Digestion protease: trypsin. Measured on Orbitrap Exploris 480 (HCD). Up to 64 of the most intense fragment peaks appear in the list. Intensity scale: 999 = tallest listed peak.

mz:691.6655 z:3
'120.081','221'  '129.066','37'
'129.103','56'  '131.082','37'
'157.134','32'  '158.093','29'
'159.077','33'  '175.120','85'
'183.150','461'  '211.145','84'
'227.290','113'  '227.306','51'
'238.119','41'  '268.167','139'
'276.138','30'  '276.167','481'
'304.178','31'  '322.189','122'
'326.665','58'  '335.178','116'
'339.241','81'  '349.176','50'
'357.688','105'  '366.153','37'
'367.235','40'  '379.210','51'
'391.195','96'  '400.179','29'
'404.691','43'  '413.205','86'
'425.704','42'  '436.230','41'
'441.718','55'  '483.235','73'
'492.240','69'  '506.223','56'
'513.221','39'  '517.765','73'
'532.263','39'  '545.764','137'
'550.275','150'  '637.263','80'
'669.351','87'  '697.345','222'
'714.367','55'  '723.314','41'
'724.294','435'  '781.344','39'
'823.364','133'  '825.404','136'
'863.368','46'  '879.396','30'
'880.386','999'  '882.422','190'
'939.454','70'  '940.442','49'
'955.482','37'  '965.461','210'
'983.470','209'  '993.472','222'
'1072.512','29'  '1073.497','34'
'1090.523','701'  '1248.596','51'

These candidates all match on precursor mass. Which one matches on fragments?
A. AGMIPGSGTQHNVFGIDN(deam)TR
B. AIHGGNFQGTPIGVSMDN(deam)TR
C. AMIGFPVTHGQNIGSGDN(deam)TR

Option B: AIHGGNFQGTPIGVSMDN(deam)TR.

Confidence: 0.99
What each peak is: 880.386 -> y8+; 1090.523 -> y10+; 276.167 -> y2+; 183.150 -> int(PI-CO); 724.294 -> y6+; 993.472 -> y9+; 697.345 -> b7+; 120.081 -> Imm-F; 965.461 -> b10-H2O+; 983.470 -> b10+; 882.422 -> b9+; 550.275 -> b6+; 268.167 -> int(PIG); 545.764 -> y10++; 825.404 -> b8+; 823.364 -> y7+; 322.189 -> b3+; 391.195 -> y3+; 669.351 -> a7+; 413.205 -> b8++; 175.120 -> y1+; 211.145 -> int(PI); 637.263 -> y5+; 483.235 -> b10-H2O++; 492.240 -> b10++; 506.223 -> y4+; 441.718 -> b9++; 1248.596 -> y12+; 379.210 -> b4+; 349.176 -> b7++; 404.691 -> b8-NH3++; 436.230 -> b5+; 367.235 -> int(PIGV); 532.263 -> b6-H2O+; 955.482 -> a10+; 366.153 -> int(HGGN); 131.082 -> int(GT-CO); 1073.497 -> y10-NH3+; 159.077 -> int(GT); 157.134 -> a2+; 304.178 -> b3-H2O+; 276.138 -> int(FQ); 1072.512 -> y10-H2O+; 158.093 -> y1-NH3+